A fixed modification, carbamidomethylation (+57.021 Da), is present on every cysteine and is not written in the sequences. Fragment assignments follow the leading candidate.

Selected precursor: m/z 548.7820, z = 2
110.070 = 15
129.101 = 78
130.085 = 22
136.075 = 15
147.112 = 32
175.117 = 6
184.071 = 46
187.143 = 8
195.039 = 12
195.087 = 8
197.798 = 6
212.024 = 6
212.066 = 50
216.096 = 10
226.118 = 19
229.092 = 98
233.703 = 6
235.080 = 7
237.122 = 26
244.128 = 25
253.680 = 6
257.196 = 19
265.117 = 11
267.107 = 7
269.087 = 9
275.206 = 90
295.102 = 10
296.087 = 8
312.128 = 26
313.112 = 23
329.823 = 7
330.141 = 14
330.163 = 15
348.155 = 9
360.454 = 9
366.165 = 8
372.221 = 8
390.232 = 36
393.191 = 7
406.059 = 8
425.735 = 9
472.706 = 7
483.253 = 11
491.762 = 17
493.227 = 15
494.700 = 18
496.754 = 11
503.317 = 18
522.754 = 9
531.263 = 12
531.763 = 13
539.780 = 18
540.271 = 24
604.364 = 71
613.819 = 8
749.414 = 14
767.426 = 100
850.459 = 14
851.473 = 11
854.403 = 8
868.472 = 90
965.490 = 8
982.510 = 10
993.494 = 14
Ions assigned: y1 +K (147.112), y2 +K (275.206), y3 +D (390.232), y4 +I (503.317), y5 +T (604.364), y6 +Y (767.426), y7 +T (868.472), y8 +N (982.510), y8^2+ (491.762), b2 +NN (229.092), b3 +T (330.141), y1-18 (129.101), y1-17 (130.085), y2-18 (257.196), y3-18 (372.221), y6-18 (749.414), y7-18 (850.459), y7-18^2+ (425.735), y8-17 (965.490), y8-17^2+ (483.253), b2-17 (212.066), b3-18 (312.128), b3-17 (313.112), prec-18^2+ (539.780), prec-17^2+ (540.271), internal NT (216.096), internal TY-28 (237.122), internal DK (244.128), internal TY (265.117), internal TID (330.163), internal TYT-18 (348.155), internal TYT (366.165), internal YTID (493.227), imm Y (136.075)
Putative peptide: NNTYTIDKK, very high, 99%
Modified residues: none; Chemical formula: C47H77N13O17; Calculated mass: 1095.5560 Da; Share of listed intensity explained: 76%; Backbone bonds with an ion: 8 of 8; Organism: Flavobacterium johnsoniae; Observed mass: 1095.549 Da

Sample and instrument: The sample comes from Flavobacterium johnsoniae UW101. The study characterises the O-glycoproteome of the gliding Bacteroidota bacterium Flavobacterium johnsoniae, identifying glycosylation sites and the major glycan structure. Cells were fractionated into membrane (cell envelope), soluble and culture fluid fractions. Each fraction was separated by SDS-PAGE into 12 bands and analysed. Sample details: strain: UW101; material: soluble fraction; extract: SDS-PAGE gel bands, trypsin digest. The peptides result from digestion with trypsin. Run on Orbitrap Fusion Lumos.